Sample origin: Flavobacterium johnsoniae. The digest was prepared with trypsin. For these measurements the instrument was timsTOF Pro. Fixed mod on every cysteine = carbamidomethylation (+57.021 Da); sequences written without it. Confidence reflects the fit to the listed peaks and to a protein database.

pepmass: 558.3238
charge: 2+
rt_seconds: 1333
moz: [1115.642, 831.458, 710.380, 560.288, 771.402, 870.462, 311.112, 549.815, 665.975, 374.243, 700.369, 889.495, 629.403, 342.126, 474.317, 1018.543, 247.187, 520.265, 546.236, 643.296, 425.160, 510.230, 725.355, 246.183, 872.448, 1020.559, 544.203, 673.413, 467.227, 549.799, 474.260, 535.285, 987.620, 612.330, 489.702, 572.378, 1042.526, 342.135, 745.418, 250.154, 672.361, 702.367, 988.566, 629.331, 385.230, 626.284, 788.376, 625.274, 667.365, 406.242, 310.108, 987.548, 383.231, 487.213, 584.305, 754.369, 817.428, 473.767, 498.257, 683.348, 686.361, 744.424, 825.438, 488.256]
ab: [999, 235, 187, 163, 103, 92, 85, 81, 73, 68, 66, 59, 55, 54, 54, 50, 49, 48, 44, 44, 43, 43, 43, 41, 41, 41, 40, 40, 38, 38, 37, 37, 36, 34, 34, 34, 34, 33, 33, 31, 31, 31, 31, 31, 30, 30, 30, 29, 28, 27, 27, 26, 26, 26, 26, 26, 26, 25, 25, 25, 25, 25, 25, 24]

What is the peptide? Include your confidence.
KGVSDAAAAVVK
Estimated probability: 99%

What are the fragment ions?
246.18 y2
549.82 parent-NH3^2
629.33 b7
629.40 y7
683.35 b8-NH3
700.37 b8
744.42 y8
754.37 b9-NH3
771.40 b9
831.46 y9
870.46 b10
987.55 y11
1115.64 parent

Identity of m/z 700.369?
The peak at m/z 700.369 belongs to b8, i.e. the first 8 residues (KGVSDAAA), charge 1+.